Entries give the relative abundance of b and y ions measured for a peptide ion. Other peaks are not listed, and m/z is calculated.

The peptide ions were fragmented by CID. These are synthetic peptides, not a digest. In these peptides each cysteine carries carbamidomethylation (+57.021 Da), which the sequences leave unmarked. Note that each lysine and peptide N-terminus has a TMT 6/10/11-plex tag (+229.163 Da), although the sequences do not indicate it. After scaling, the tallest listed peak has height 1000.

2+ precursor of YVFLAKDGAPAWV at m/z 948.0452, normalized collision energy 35
304.1656, 40 = y2+
393.2336, 80 = b1+
472.2554, 170 = y4+
492.3019, 110 = b2+
543.2925, 30 = y5+
572.3217, 10 = y9++
590.8784, 60 = b6++
600.3140, 20 = y6+
639.3704, 140 = b3+
648.3918, 1000 = b7++
676.9026, 130 = b8++
702.3979, 90 = y11++
712.4211, 850 = b9++
715.3409, 60 = y7+
752.4544, 120 = b4+
760.9475, 180 = b10++
796.4661, 790 = b11++
823.4915, 90 = b5+
889.5057, 860 = b12++
1072.5989, 110 = y8+
1143.6360, 60 = y9+
1180.7494, 120 = b6+
1256.7201, 90 = y10+
1295.7764, 210 = b7+
1352.7979, 70 = b8+
1403.7885, 150 = y11+
1423.8350, 500 = b9+
1502.8568, 90 = y12+
1591.9248, 30 = b11+

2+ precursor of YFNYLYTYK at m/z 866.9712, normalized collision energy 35
376.2757, 400 = y1+
393.2336, 410 = b1+
539.3391, 510 = y2+
540.3019, 380 = b2+
597.3239, 10 = y7++
640.3867, 760 = y3+
654.3448, 510 = b3+
803.4501, 1000 = y4+
817.4082, 750 = b4+
916.5341, 610 = y5+
930.4922, 900 = b5+
1079.5974, 380 = y6+
1093.5555, 550 = b6+
1193.6404, 430 = y7+
1194.6033, 490 = b7+
1340.7089, 640 = y8+
1357.6666, 100 = b8+

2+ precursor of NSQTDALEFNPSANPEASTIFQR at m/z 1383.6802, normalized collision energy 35
431.2452, 30 = b2+
450.2459, 70 = y3+
559.3038, 110 = b3+
563.3300, 20 = y4+
617.3148, 20 = y11++
660.3514, 50 = b4+
664.3777, 60 = y5+
751.4097, 90 = y6+
766.3786, 20 = y14++
775.3784, 780 = b5+
822.4468, 250 = y7+
839.9128, 20 = y15++
846.4155, 230 = b6+
904.4341, 30 = y16++
951.4894, 60 = y8+
959.4995, 320 = b7+
960.9761, 70 = y17++
996.4947, 70 = y18++
1048.5422, 640 = y9+
1054.0082, 40 = y19++
1088.5421, 470 = b8+
1104.5320, 100 = y20++
1162.5851, 400 = y10+
1168.5613, 40 = y21++
1212.0773, 90 = y22++
1233.6222, 190 = y11+
1235.6106, 380 = b9+
1320.6543, 240 = y12+
1349.6534, 710 = b10+
1417.7070, 1000 = y13+
1446.7063, 30 = b11+
1531.7500, 390 = y14+
1533.7383, 100 = b12+
1604.7754, 180 = b13+
1678.8184, 420 = y15+
1718.8184, 280 = b14+
1807.8610, 300 = y16+
1815.8711, 30 = b15+
1920.9451, 100 = y17+
1944.9137, 80 = b16+
1991.9822, 610 = y18+